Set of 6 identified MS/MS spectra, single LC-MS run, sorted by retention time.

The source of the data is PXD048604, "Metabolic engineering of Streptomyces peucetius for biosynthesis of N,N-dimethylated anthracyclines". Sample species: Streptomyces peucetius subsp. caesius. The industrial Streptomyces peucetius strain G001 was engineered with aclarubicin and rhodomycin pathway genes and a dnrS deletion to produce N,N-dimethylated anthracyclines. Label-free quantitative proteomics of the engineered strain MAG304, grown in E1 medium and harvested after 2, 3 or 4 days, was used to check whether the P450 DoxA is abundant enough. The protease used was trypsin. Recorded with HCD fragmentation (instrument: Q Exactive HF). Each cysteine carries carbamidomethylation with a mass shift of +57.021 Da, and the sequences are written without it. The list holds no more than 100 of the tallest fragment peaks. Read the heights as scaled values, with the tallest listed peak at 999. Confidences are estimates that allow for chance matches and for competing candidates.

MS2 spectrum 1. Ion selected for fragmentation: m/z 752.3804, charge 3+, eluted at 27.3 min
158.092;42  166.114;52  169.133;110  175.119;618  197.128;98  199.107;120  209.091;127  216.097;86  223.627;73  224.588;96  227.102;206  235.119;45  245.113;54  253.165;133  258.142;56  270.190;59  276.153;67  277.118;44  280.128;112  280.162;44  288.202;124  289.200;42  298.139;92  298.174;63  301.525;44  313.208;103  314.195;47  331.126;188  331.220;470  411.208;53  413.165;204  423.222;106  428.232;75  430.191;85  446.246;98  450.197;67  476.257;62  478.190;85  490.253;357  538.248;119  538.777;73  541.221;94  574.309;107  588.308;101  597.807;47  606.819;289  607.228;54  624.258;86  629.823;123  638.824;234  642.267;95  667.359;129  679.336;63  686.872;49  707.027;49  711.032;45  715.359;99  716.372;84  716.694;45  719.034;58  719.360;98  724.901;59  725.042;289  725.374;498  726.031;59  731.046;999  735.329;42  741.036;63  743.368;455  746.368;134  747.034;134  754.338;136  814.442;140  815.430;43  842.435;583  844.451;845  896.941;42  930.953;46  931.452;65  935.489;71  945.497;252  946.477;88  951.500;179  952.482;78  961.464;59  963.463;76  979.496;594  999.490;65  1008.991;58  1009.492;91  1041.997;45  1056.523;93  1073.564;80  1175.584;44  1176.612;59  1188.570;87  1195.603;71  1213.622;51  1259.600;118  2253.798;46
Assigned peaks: y1 +R (175.119), y2 +R (331.220), y2++ (166.114), y3 +D (446.246), y3++ (223.627), b2 +LR (270.190), b7 (743.368), b8 +V (842.435), b9 +H (979.496), b9++ (490.253), b10++ +P (538.777), b11++ +V (588.308), y1-NH3 (158.092), y2-H2O (313.208), y2-NH3 (314.195), y3-H2O (428.232), y11-NH3 (1259.600), b2-NH3 (253.165), b12-H2O++ (629.823), a8 (814.442), a9 (951.500), prec-CH4SO+++ (731.046), prec-H2O+++ (746.368), SGA internal (216.097), PVT internal (298.174)
Putative peptide: LRESGAEVHPVTLTGM(ox)DDRR [99%]
Matched intensity: 42%

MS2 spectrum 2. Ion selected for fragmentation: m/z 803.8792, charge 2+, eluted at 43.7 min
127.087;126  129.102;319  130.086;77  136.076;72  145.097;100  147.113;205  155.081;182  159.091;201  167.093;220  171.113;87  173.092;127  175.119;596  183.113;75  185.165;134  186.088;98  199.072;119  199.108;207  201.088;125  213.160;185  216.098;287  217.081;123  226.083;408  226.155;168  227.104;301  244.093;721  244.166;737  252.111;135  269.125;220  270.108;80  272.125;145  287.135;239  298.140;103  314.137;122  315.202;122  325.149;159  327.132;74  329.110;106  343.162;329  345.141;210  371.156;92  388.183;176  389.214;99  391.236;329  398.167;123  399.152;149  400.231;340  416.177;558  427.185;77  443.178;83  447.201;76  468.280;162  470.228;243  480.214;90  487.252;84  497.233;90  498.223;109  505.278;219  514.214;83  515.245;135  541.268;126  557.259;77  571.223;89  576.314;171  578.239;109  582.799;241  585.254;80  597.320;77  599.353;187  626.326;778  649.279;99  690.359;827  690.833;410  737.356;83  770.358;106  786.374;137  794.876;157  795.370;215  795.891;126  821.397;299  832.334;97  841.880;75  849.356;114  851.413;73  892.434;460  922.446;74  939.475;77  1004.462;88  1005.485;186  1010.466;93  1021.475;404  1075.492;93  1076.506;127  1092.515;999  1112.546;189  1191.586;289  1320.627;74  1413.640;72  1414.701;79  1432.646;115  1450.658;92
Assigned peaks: y1 +K (147.113), y2 +P (244.166), y3 +F (391.236), y4 +N (505.278), y5 +A (576.314), y6 +N (690.359), y7 +M (821.397), y8 +A (892.434), y9 +E (1021.475), y10 +A (1092.515), y11 +V (1191.586), y12 +E (1320.627), b2 +AT (173.092), b3 +N (287.135), b4 +E (416.177), b5 +V (515.245), y1-H2O (129.102), y1-NH3 (130.086), y2-H2O (226.155), y10-NH3 (1075.492), b2-H2O (155.081), b3-H2O (269.125), b3-NH3 (270.108), b4-H2O (398.167), b4-NH3 (399.152), b5-H2O (497.233), b5-NH3 (498.223), a2 (145.097), a4 (388.183), a5 (487.252), prec-H2O++ (794.876), prec-NH3++ (795.370), VA internal (171.113), NA internal (186.088), AE internal (201.088), TN internal (216.098), NE-H2O internal (226.083), NE internal (244.093), AEA internal (272.125), NEV-H2O internal (325.149), TNE-H2O internal (327.132), NEV internal (343.162), TNE internal (345.141), NANF internal (447.201)
Putative peptide: ATNEVAEAMNANFPK [99%]
Matched intensity: 57%

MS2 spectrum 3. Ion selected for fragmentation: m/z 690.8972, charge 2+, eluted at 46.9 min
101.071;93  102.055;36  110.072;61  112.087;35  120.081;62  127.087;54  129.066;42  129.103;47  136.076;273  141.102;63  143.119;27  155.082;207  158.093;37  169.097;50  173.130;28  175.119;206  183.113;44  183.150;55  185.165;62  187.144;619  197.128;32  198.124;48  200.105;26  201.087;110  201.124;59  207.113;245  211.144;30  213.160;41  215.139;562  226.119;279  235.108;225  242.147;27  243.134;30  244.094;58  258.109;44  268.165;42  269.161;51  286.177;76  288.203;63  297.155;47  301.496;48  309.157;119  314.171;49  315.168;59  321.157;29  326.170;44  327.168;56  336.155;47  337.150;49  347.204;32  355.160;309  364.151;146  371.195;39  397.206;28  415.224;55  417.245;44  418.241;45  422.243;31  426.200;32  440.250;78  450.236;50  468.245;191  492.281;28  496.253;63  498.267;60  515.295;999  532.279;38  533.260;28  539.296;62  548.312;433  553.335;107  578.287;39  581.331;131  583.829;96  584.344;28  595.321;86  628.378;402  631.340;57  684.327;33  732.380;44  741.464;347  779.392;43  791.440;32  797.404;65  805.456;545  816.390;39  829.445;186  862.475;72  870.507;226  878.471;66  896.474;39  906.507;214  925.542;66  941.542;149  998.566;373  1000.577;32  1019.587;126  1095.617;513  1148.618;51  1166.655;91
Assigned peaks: y1 +R (175.119), y3 +AT (347.204), y4 +A (418.241), y5 +P (515.295), y6 +L (628.378), y7 +L (741.464), y8 +E (870.507), y9 +A (941.542), y10 +G (998.566), y11 +P (1095.617), y11++ (548.312), y12 +A (1166.655), y12++ (583.829), b2 +TL (215.139), b3 +A (286.177), b5 +PG (440.250), y1-NH3 (158.093), y5-NH3 (498.267), b2-H2O (197.128), b3-H2O (268.165), b5-H2O (422.243), a2 (187.144), GA-CO internal (101.071), PG-CO internal (127.087), GA internal (129.066), AP-CO internal (141.102), PG internal (155.082), AP internal (169.097), LP-CO internal (183.150), AE internal (201.087), LP internal (211.144), APG internal (226.119), EL internal (243.134), GAE internal (258.109), APGA internal (297.155), AEL internal (314.171), PGAE internal (355.160), GAEL internal (371.195), PGAEL internal (468.245), PGAELL internal (581.331), E immonium (102.055), R-NH3 immonium (112.087)
Putative peptide: TLAPGAELLPAATR [99%]
Matched intensity: 62%
Likely also present: YAELTPIVGTYR (2+, m/z 691.87): b2 (235.108), b3 (364.151), y4 (496.253), b5 (578.287), y5 (595.321), y7 (805.456), y8 (906.507), y9 (1019.587)

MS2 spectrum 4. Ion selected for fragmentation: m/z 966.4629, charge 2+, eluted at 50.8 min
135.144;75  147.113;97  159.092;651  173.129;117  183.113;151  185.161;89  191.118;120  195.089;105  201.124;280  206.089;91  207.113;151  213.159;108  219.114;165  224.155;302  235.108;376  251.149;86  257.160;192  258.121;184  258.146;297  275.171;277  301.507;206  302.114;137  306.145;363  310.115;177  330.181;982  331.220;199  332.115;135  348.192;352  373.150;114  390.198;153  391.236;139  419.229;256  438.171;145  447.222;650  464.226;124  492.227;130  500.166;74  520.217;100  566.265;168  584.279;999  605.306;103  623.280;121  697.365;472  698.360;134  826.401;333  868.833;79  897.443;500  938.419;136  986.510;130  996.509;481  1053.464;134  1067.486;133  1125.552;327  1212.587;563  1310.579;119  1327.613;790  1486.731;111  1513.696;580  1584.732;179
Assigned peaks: y1 +K (147.113), y2 +Q (275.171), y3 +D (390.198), y4 +G (447.222), y5 +H (584.279), y6 +I (697.365), y7 +E (826.401), y8 +A (897.443), y9 +V (996.509), y10 +E (1125.552), y11 +S (1212.587), y12 +D (1327.613), y13 +W (1513.696), y14 +A (1584.732), b2 +IS (201.124), b3 +F (348.192), b4 +A (419.229), b5 +W (605.306), y2-H2O (257.160), y2-NH3 (258.146), y5-H2O (566.265), y12-NH3 (1310.579), b2-H2O (183.113), b3-H2O (330.181), a2 (173.129), a4 (391.236), FA-CO internal (191.118), HG internal (195.089), SF-CO internal (207.113), FA internal (219.114), SF internal (235.108), IH internal (251.149), WD internal (302.114), SFA internal (306.145), HGD internal (310.115), AWD internal (373.150), HGDQ internal (438.171), SFAW internal (492.227), FAWD internal (520.217), W immonium (159.092)
Putative peptide: ISFAWDSEVAEIHGDQK [99%]
Matched intensity: 83%

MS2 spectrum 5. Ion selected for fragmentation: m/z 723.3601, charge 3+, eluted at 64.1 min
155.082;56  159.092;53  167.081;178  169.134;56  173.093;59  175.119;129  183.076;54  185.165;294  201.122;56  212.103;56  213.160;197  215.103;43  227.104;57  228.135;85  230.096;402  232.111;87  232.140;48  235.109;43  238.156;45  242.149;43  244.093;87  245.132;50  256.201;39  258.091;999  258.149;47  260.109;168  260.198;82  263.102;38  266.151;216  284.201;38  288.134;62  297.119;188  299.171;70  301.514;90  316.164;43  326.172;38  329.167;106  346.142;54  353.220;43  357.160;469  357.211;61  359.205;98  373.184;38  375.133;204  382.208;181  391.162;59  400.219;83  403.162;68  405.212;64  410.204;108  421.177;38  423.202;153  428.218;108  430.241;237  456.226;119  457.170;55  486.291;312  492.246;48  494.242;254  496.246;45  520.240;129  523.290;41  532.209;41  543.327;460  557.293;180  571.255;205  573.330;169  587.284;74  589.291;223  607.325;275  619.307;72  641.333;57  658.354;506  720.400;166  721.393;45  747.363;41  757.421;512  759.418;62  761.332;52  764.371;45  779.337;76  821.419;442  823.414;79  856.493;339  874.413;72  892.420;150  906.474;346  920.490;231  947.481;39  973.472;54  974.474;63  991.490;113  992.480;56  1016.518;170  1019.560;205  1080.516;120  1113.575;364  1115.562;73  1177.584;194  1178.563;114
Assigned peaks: y1 +R (175.119), y3 +TM(ox) (423.202), y3++ (212.103), y4 +A (494.242), y5 +L (607.325), y7 +VD (821.419), y8 +V (920.490), y9 +C (1080.516), y10 +P (1177.584), y10++ (589.291), b2 +VI (213.160), b5 +MQD (587.284), b8 +FTG (892.420), b9 +V (991.490), y3-CH4SO (359.205), y4-CH4SO (430.241), y5-CH4SO (543.327), y6-CH4SO (658.354), y7-CH4SO (757.421), y8-CH4SO (856.493), y9-CH4SO (1016.518), y10-CH4SO (1113.575), y10-CH4SO++ (557.293), b8-H2O (874.413), b9-H2O (973.472), b9-NH3 (974.474), a2 (185.165), VPC internal (357.160), MQD internal (375.133), QDF internal (391.162), FTGV internal (405.212), VPCV internal (456.226), PCVVD internal (571.255)
Putative peptide: VIMQDFTGVPCVVDLATM(ox)R [99%]
Matched intensity: 51%
Source protein: Aconitate hydratase (acnA, A0ABY6IE04)

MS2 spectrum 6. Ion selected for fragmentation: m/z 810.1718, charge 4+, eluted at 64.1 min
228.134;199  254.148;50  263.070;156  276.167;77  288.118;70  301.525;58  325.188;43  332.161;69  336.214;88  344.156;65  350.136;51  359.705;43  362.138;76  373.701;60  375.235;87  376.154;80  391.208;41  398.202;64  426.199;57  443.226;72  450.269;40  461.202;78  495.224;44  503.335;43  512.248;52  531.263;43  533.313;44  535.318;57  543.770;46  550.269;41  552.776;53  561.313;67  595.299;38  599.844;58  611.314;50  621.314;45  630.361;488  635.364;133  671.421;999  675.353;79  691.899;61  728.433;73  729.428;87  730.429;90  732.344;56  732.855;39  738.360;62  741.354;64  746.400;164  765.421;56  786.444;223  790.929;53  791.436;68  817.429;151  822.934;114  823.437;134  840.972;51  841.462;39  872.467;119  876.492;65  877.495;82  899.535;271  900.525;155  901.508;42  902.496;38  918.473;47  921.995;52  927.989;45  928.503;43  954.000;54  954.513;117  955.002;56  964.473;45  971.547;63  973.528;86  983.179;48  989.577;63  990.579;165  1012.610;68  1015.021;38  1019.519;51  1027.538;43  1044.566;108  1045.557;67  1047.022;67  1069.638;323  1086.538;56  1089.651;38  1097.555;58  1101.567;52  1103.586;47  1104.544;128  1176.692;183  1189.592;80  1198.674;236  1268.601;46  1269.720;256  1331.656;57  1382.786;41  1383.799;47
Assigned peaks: y2 +TR (276.167), y3 +V (375.235), y4 +K (503.335), y6 +PA (671.421), y6++ (336.214), y7 +D (786.444), y8 +I (899.535), y8++ (450.269), y9 +I (1012.610), y10 +G (1069.638), y10++ (535.318), y11 +E (1198.674), y11++ (599.844), y12 +A (1269.720), y12++ (635.364), y13 +I (1382.786), y13++ (691.899), y14++ +M(ox) (765.421), y15++ +D (822.934), y16++ +V (872.467), y17++ +Y (954.000), y19++ +GE (1047.022), y20++ +T (1097.555), y23+++ +NAA (817.429), b2 +NL (228.134), b3 +P (325.188), b7 (675.353), b9 +LN (902.496), b10 +A (973.528), b11 +A (1044.566), b14 +TGE (1331.656), y17-CH4SO++ (921.995), b9-NH3++ (443.226), b11-NH3 (1027.538), b22-H2O++ (1104.544), PVG internal (254.148), DM(ox) internal (263.070), TGE internal (288.118), M(ox)IA internal (332.161), GEY internal (350.136), VDM(ox) internal (362.138), DM(ox)I internal (376.154), PVGH internal (391.208), PVGHGL internal (561.313), y15++ isotope (823.437), y13 isotope (1383.799)
Putative peptide: NLPVGHGLNAATGEYVDM(ox)IAEGIIDPAKVTR [99%]
Matched intensity: 58%
Source protein: Chaperonin GroEL (groL, A0ABY6I7C9)
Likely also present: TGANVSVLFVPPAFAK (2+, m/z 809.46): b4 (344.156), y6 (630.361), y7 (729.428), y8 (876.492), y9 (989.577)